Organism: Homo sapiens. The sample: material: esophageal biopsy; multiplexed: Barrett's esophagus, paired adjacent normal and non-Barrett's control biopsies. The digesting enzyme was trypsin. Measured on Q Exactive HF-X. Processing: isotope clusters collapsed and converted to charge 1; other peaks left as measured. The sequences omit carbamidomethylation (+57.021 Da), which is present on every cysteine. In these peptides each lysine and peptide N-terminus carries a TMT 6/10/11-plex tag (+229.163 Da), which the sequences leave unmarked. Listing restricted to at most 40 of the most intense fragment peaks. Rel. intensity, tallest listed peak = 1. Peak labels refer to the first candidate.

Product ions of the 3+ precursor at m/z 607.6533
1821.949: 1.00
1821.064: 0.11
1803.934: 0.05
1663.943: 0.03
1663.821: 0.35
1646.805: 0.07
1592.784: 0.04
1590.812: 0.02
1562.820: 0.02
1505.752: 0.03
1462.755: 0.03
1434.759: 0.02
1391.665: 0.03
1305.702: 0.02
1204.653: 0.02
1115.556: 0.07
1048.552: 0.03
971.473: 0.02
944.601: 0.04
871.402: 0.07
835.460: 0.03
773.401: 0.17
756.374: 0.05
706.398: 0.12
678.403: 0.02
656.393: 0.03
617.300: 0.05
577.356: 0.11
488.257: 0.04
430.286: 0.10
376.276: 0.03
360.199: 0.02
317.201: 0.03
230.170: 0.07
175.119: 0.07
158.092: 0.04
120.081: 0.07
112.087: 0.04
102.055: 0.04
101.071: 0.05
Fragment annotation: 101.07 imm. Q; 102.06 imm. E; 112.09 imm. R-17; 120.08 imm. F; 158.09 y1-17; 175.12 y1; 230.17 intact tag; 317.20 b1; 360.20 y3; 430.29 b2; 488.26 y4; 577.36 b3; 617.30 y5; 678.40 a4; 706.40 b4; 756.37 y6-17; 773.40 y6; 871.40 y7-17; 1048.55 b7; 1115.56 y9; 1204.65 b8; 1391.67 y11
Top hit: SLFEQVDREQQGR (99%)
Molecular formula: C74[13C]4H126N23[15N]O26
Monoisotopic mass: 1819.9380 Da
Bond coverage: 9 of 12
Source protein: Dehydrogenase/reductase SDR family member 1 (DHRS1, Q96LJ7)
Position in protein: 73-85
Observed mass: 1819.938 Da
Residues the ladder does not order: Q5-D7, Q11-G12